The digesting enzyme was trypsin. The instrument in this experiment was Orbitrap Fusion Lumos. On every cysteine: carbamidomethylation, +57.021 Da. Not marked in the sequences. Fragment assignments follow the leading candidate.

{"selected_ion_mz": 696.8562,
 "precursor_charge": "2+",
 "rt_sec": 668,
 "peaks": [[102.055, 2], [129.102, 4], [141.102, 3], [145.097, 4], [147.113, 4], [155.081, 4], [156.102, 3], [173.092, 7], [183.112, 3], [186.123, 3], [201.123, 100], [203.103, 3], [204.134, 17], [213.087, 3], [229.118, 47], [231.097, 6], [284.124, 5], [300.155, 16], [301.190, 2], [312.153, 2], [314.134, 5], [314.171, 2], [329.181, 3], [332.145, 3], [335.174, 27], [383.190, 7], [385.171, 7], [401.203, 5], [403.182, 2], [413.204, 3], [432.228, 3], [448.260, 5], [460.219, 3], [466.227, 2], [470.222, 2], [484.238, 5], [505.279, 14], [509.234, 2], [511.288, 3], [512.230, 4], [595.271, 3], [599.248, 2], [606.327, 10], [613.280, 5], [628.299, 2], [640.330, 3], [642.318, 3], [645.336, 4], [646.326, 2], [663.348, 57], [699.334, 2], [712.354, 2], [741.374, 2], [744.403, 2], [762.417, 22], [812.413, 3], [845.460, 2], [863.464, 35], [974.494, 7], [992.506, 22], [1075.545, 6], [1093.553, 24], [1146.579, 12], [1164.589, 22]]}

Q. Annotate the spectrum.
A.
- 201.12: a(2)
- 663.35: y(7)
- 229.12: b(2)
- 863.46: y(9)
- 335.17: y(3)
- 1093.55: y(11)
- 1164.59: y(12)
- 992.51: y(10)
- 762.42: y(8)
- 204.13: y(2)
- 300.16: b(3)
- 505.28: y(5)
- 1146.58: y(12)-18
- 606.33: y(6)
- 974.49: y(10)-18
- 173.09: int. AT
- 383.19: b(4)-18
- 1075.55: y(11)-18
- 231.10: int. TE
- 401.20: b(4)
- 448.26: y(4)
- 613.28: b(6)-18
- 314.13: int. TET-18
- 129.10: y(1)-18
- 147.11: y(1)
- 645.34: y(7)-18
- 145.10: int. AT-28
- 512.23: b(5)-18
- 155.08: int. AT-18
- 213.09: int. TE-18
- 186.12: y(2)-18
- 329.18: int. GTGI
- 203.10: int. TE-28
- 332.15: int. TET
- 403.18: int. ATET
- 845.46: y(9)-18
- 712.35: b(7)-18
- 646.33: y(7)-17
- 744.40: y(8)-18
- 102.06: imm E

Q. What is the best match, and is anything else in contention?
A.
1. DIATETVGTGIMGK [0.99]

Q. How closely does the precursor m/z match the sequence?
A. The mass error is +0.9 ppm, as the calculated m/z is 696.8556.